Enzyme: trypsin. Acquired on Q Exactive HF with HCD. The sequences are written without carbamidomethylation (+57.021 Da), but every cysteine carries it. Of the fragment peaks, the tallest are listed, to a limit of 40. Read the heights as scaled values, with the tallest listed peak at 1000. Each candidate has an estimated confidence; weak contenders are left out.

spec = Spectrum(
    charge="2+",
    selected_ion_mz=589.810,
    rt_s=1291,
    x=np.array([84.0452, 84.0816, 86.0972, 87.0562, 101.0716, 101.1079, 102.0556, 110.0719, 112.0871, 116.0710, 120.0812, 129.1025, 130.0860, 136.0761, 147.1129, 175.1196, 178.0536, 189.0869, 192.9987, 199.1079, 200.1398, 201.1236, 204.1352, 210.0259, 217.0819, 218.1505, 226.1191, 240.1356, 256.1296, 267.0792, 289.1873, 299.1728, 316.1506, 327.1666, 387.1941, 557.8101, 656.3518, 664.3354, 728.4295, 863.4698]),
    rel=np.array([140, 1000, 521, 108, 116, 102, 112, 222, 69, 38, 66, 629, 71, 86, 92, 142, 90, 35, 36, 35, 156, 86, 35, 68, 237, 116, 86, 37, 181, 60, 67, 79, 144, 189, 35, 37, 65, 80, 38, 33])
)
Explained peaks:
mz,ion
84.0452,Imm-E-H2O
84.0816,Imm-K-NH3
101.1079,Imm-K
102.0556,Imm-E
129.1025,y1-H2O
130.0860,y1-NH3
147.1129,y1
189.0869,a2
217.0819,b2
316.1506,b3
557.8101,parent-CH4SO(2+)
664.3354,y6
728.4295,y7-CH4SO
863.4698,y8
Interpretation: TDVAKAVEAM[+15.9949]K, 90%
Theoretical neutral mass: 1177.6013 Da | Residues whose order the peaks leave open: T1-D2, A4-K5, A6-M10